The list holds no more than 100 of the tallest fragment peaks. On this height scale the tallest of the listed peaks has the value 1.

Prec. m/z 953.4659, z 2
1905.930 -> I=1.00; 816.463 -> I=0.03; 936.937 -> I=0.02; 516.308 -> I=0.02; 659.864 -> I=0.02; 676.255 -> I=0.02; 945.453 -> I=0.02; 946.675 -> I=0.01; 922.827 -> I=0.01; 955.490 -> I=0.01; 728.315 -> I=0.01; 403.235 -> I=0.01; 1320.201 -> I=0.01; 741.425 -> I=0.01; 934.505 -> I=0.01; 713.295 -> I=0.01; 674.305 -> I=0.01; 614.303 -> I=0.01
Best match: IEQNNEGGFTGKDIEVR, probability 90%
Modifications: none
Elemental formula: C80H128N24O30
Calculated mass: 1904.9228 Da
Precursor mass error: -2.9 ppm
Bonds covered: 4 of 16
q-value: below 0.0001
From protein: DUF4249 domain-containing protein (SAMN05444388_10681, A0A1M5PXD9)
Residues: 134-150
Neutral mass: 1904.917 Da
Residues the ladder does not order: I1-E6, G7-T10, G11-D13, E15-R17
Interpreted peaks:
403.235 y3
516.308 y4
614.303 y5-NH3
728.315 b6
741.425 y6-H2O
816.463 y7
1905.930 prec

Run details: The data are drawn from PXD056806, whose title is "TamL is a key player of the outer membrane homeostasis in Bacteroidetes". Species sampled: Flavobacterium johnsoniae. Sample conditions: medium: CYE medium. The sample was digested using trypsin. Which instrument? timsTOF Pro.